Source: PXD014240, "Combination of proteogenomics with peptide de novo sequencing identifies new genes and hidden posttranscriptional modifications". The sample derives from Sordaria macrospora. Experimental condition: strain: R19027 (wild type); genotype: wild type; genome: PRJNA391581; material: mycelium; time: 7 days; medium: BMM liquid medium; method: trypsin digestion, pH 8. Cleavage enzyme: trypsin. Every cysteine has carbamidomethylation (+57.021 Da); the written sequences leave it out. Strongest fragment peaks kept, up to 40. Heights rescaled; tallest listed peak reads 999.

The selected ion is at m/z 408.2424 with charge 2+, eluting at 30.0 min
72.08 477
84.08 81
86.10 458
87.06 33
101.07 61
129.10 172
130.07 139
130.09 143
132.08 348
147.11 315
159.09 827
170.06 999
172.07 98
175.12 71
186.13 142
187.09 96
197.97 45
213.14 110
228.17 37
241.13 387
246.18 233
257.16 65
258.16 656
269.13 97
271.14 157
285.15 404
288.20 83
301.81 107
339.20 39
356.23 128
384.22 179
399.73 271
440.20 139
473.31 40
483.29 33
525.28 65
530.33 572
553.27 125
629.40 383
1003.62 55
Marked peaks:
72.08	V immonium
84.08	K-NH3 immonium
86.10	L/I immonium
87.06	N immonium
129.10	y1-H2O+
130.09	y1-NH3+
147.11	y1+
159.09	W immonium
172.07	int(GN)
228.17	y2-H2O+
246.18	y2+
258.16	a2+
271.14	int(VGN)
285.15	int(GNI)
384.22	int(VGNI)
399.73	precursor-NH3++
440.20	b4-NH3+
473.31	y4+
530.33	y5+
553.27	b5-NH3+
629.40	y6+
Potential peptides:
- WVGNIVK (0.99)
Modified residues: none | Error: +0.2 ppm | Explained intensity: 65% | Cleavages seen: 5 of 6 | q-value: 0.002 | Taxon: Sordaria macrospora | Termini: one end was not made by the enzyme | Order taken from the database: N4-I5